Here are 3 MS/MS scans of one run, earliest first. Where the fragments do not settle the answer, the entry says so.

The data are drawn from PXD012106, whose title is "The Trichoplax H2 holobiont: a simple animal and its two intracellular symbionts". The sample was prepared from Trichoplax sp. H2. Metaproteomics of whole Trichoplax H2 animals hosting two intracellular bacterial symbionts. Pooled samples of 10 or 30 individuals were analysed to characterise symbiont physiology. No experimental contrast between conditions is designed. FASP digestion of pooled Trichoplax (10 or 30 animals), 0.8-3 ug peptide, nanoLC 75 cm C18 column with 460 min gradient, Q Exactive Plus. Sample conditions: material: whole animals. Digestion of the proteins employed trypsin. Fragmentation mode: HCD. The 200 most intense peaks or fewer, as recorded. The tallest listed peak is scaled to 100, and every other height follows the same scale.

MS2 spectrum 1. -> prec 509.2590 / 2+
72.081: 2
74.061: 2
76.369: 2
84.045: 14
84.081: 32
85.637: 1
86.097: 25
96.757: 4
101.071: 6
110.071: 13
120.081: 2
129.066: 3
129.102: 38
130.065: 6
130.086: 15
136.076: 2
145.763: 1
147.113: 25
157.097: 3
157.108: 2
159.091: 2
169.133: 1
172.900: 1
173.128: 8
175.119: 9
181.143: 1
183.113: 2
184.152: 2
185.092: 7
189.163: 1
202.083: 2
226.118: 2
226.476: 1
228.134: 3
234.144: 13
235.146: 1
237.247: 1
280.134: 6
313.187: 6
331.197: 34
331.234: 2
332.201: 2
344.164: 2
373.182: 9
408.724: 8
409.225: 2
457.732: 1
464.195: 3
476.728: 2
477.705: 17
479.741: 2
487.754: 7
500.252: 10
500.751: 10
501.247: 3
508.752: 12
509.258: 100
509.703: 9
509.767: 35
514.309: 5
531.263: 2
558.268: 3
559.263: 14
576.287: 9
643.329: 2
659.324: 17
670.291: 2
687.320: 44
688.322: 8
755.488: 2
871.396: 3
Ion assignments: 84.045 = immonium E-H2O; 84.081 = immonium K-NH3; 101.071 = immonium Q; 129.102 = y1-H2O; 130.086 = y1-NH3; 147.113 = y1; 157.097 = internal PS-CO; 159.091 = immonium W; 185.092 = internal PS; 226.118 = internal QP; 234.144 = y2; 235.146 = y2 M+1; 280.134 = b4^2; 313.187 = y3-H2O; 331.197 = y3; 332.201 = y3 M+1; 344.164 = b5^2; 373.182 = b3; 500.252 = precursor-H2O^2; 500.751 = precursor-H2O^2 M+1; 509.258 = precursor^2; 531.263 = a4; 559.263 = b4; 659.324 = a5; 670.291 = b5-NH3; 687.320 = b5; 688.322 = b5 M+1; 871.396 = b7
Top hit: RSEWQPSK (fair)

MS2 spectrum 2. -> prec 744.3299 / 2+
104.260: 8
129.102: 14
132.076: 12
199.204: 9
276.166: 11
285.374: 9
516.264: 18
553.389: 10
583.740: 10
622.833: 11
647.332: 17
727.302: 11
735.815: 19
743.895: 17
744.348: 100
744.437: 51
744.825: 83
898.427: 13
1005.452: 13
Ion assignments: 276.166 = y2; 647.332 = y5; 735.815 = precursor-NH3^2; 898.427 = y7
Top hit: NC[+57.0215]ESVNHLEETR (tentative)

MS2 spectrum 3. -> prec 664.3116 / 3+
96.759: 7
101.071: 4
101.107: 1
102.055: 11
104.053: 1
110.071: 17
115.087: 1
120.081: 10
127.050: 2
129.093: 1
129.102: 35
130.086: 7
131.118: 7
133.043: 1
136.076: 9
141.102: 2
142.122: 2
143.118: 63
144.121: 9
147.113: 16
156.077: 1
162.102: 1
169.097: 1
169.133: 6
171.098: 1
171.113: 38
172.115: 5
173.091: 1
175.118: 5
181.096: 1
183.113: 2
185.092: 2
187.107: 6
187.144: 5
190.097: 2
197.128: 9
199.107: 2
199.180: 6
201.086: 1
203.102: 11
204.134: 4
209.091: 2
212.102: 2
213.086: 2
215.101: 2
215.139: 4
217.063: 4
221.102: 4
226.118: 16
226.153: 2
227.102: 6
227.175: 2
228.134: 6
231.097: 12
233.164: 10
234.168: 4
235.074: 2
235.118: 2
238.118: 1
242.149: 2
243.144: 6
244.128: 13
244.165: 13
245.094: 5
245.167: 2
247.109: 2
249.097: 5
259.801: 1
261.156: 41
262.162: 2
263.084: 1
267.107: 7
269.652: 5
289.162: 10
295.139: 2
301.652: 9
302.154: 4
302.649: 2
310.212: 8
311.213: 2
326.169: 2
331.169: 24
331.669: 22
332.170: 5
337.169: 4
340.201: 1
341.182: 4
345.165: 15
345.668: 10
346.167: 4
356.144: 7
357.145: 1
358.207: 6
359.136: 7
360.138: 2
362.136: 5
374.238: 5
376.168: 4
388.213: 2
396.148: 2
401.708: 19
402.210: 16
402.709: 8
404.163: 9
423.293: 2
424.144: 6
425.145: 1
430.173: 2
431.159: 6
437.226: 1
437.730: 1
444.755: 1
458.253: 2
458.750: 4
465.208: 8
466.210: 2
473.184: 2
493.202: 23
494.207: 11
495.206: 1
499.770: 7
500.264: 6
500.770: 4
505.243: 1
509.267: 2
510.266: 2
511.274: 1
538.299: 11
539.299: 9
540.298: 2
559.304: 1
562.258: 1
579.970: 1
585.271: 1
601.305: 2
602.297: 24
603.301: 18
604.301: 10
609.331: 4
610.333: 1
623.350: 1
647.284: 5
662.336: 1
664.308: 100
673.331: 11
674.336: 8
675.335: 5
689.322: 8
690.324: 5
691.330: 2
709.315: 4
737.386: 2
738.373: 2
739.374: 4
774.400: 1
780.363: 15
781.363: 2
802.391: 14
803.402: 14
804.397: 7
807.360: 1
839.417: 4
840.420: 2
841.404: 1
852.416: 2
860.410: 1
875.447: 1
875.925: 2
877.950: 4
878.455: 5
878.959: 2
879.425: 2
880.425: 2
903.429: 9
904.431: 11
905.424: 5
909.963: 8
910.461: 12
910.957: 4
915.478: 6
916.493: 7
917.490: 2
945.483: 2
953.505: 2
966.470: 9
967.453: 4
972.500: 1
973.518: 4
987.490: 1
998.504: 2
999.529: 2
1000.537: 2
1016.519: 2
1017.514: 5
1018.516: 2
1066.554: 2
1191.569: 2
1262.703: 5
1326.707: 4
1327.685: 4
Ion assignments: 101.071 = immonium Q; 101.107 = immonium K; 110.071 = immonium H; 120.081 = immonium F; 129.102 = y1-H2O; 130.086 = y1-NH3; 133.043 = immonium C(cam); 147.113 = y1; 187.107 = y2-NH3; 204.134 = y2; 243.144 = y3-H2O; 244.128 = y3-NH3; 261.156 = y3; 262.162 = y3 M+1; 458.750 = y8^2; 500.264 = y9-H2O^2; 500.770 = y9-H2O^2 M+1; 509.267 = y9^2; 664.308 = precursor^3; 916.493 = y8; 917.490 = y8 M+1; 999.529 = y9-H2O; 1000.537 = y9-H2O M+1; 1017.514 = y9; 1018.516 = y9 M+1
Top hit: FC[+57.0215]QHIC[+57.0215]QTRPC[+57.0215]KNGGK (speculative)